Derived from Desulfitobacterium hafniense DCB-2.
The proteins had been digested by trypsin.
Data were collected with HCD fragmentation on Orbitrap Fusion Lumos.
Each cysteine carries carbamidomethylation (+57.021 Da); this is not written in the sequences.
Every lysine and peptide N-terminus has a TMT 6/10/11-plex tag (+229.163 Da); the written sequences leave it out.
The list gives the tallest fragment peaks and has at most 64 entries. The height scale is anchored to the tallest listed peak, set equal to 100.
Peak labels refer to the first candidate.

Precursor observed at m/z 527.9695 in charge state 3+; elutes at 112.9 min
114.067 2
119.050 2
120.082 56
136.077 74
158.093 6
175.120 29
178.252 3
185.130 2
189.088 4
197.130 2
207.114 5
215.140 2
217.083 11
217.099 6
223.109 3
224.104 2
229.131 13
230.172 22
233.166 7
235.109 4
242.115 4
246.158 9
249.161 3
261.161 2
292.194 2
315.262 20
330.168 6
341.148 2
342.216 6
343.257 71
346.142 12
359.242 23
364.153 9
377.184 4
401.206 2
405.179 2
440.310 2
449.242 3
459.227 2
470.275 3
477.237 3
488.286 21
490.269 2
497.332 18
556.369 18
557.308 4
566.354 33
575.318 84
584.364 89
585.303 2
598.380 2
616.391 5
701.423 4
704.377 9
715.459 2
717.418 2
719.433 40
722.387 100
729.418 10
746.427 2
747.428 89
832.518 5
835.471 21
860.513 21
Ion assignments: y1 (175.120); y2 (246.158); y3 (359.242); y4 (488.286); y5 (575.318); y6 (722.387); y7 (835.471); b1 (343.257); b2 (440.310); b3 (497.332); b4 (584.364); b5 (747.428); b6 (860.513); y1-NH3 (158.093); y2-NH3 (229.131); y3-NH3 (342.216); y4-H2O (470.275); y5-H2O (557.308); y6-H2O (704.377); b4-H2O (566.354); b5-H2O (729.418); a1 (315.262); a4 (556.369); a5 (719.433); a6 (832.518); internal-IA (185.130); internal-SE-CO (189.088); internal-FS-CO (207.114); internal-SE (217.083); internal-FS-H2O (217.099); internal-PGS-H2O (224.104); internal-LF-CO (233.166); internal-FS (235.109); internal-PGS (242.115); internal-LF (261.161); internal-SEI (330.168); internal-FSE-H2O (346.142); internal-FSE (364.153); internal-SEIA (401.206); internal-PGSY (405.179); internal-LFSE (477.237); Imm-F (120.082); Imm-Y (136.077); whole tag (230.172)
Peptide: LPGSYLFSEIAR 0.99
Modified residues: only the fixed ones; Formula: C71[13C]4H117N16[15N]O20; Intensity explained: 95%; Cleavages seen: 11 of 11; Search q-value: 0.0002; Neutral mass: 1580.887 Da; Residues the ladder does not order: none